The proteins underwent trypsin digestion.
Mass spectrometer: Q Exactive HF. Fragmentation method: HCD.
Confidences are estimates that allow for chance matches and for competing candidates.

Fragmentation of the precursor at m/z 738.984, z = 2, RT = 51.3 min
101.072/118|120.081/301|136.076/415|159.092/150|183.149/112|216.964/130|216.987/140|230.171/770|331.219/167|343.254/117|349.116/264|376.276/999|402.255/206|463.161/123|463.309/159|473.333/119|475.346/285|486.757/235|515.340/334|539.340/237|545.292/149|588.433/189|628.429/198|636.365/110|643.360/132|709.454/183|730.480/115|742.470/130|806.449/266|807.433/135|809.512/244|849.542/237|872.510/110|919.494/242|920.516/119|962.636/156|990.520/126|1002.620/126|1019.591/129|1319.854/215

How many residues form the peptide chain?
Residues: 9.

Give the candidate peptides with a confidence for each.
1. [TMT6plex]-TALINFLVK[TMT6plex] | very strong, 99%

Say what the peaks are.
* 120.08 = F immonium
* 230.17 = intact tag
* 331.22 = b1+
* 376.28 = y1+
* 402.26 = b2+
* 475.35 = y2+
* 515.34 = b3+
* 588.43 = y3+
* 628.43 = b4+
* 730.48 = precursor-NH3++
* 742.47 = b5+
* 849.54 = y5+
* 872.51 = b6-NH3+
* 962.64 = y6+
* 1002.62 = b7+

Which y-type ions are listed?
y1, y2, y3, y5 and y6.

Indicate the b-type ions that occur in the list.
b1, b2, b3, b4, b5 and b7.

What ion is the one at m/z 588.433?
The signal at m/z 588.433 is annotated y3+: the last 3 residues (LVK), charge 1+.